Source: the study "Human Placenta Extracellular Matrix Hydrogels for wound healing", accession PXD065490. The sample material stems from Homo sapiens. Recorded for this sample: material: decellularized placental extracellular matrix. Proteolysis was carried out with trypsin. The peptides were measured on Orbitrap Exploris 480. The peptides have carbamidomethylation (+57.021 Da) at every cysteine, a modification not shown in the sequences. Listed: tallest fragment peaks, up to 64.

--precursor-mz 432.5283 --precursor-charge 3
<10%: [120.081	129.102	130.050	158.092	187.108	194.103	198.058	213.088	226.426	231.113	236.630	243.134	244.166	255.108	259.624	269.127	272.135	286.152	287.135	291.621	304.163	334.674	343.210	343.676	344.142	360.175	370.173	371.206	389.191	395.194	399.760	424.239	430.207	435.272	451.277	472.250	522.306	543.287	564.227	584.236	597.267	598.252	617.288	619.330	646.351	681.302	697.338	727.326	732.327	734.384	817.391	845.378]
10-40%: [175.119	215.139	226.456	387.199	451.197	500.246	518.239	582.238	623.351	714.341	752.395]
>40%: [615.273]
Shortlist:
#1 DRVEDVMM(+15.99)ER | 0.98
Molecular formula: C50H86N16O20S2
Share of listed intensity explained: 65%
Protein match: Laminin subunit beta-1 (LAMB1, P07942)
Protein's organism: Homo sapiens
Observed mass: 1294.563 Da
Residues the ladder does not order: D1-R2
Interpreted peaks: 158.09 [y1-NH3], 175.12 [y1], 255.11 [b2-NH3], 259.62 [y4-CH4SO++], 272.14 [b2], 286.15 [y2-H2O], 287.14 [y2-NH3], 291.62 [y4++], 304.16 [y2], 343.21 [a3], 344.14 [VED internal], 371.21 [b3], 387.20 [y3-CH4SO], 451.20 [y3], 472.25 [a4], 500.25 [b4], 518.24 [y4-CH4SO], 564.23 [y4-H2O], 582.24 [y4], 597.27 [b5-H2O], 598.25 [b5-NH3], 615.27 [b5], 681.30 [y5], 714.34 [b6], 817.39 [a7], 845.38 [b7]